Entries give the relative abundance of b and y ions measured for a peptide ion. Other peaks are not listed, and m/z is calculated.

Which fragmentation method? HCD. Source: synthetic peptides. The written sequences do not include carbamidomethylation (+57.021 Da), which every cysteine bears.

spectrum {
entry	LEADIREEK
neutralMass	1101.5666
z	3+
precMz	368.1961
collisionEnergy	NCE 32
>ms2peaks
147.113 (4255) (y1); 243.134 (2812) (b2); 276.155 (2056) (y2);
281.153 (159) (y4^2+); 314.171 (130) (b3); 337.695 (10000) (y5^2+);
395.209 (1475) (y6^2+); 405.198 (366) (y3); 429.198 (148) (b4);
430.727 (3586) (y7^2+); 495.249 (1077) (y8^2+); 561.299 (2527) (y4);
674.383 (3711) (y5); 789.410 (3318) (y6); 860.447 (840) (y7)
}

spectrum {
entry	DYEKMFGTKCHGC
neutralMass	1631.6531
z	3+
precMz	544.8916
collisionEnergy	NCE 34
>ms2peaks
179.048 (10000) (y1); 236.070 (7412) (y2); 279.098 (4946) (b2);
331.131 (939) (y5^2+); 373.129 (4106) (y3); 381.655 (984) (y6^2+);
408.140 (1295) (b3); 410.165 (2013) (y7^2+); 483.700 (2969) (y8^2+);
533.159 (4355) (y4); 536.235 (1270) (b4); 549.220 (3882) (y9^2+);
613.267 (6187) (y10^2+); 661.254 (3301) (y5); 667.276 (1979) (b5);
677.789 (7759) (y11^2+); 699.302 (742) (b11^2+); 727.813 (417) (b12^2+);
759.320 (680) (y12^2+); 762.302 (1586) (y6); 814.344 (421) (b6);
819.324 (5562) (y7); 871.365 (414) (b7); 966.392 (4985) (y8);
1097.432 (2793) (y9)
}

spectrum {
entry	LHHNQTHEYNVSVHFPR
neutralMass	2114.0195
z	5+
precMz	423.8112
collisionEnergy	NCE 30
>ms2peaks
175.119 (3621) (y1); 251.150 (4167) (b2); 272.172 (7212) (y2);
278.653 (7974) (y4^2+); 290.144 (316) (b7^3+); 328.187 (914) (y5^2+);
333.158 (585) (b8^3+); 371.703 (2927) (y6^2+); 388.209 (1443) (b3);
419.240 (10000) (y3); 421.238 (1765) (y7^2+); 425.527 (372) (b10^3+);
434.712 (2399) (b7^2+); 462.230 (382) (y11^3+); 478.259 (964) (y8^2+);
499.234 (3030) (b8^2+); 556.299 (7310) (y4); 559.791 (342) (y9^2+);
580.765 (1511) (b9^2+); 615.292 (365) (b15^3+); 622.299 (370) (y15^3+);
630.311 (307) (b5); 637.787 (3535) (b10^2+); 655.367 (2137) (y5);
687.321 (279) (b11^2+); 692.841 (252) (y11^2+); 731.358 (1086) (b6);
742.399 (4580) (y6); 841.468 (719) (y7); 955.511 (296) (y8)
}

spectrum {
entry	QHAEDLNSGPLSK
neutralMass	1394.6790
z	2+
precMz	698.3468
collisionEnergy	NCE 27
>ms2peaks
147.113 (1073) (y1); 234.145 (3650) (y2); 266.125 (3569) (b2);
337.162 (1492) (b3); 347.229 (132) (y3); 444.282 (1931) (y4);
448.199 (495) (b8^2+); 466.204 (299) (b4); 501.303 (1738) (y5);
525.236 (271) (b10^2+); 581.231 (277) (b5); 588.335 (2192) (y6);
625.294 (394) (b12^2+); 634.318 (3528) (y12^2+); 694.315 (432) (b6);
702.378 (3213) (y7); 808.358 (236) (b7); 815.462 (3049) (y8);
895.390 (238) (b8); 930.489 (3376) (y9); 952.412 (315) (b9);
1059.532 (4192) (y10); 1130.569 (10000) (y11); 1162.549 (319) (b11);
1249.581 (230) (b12)
}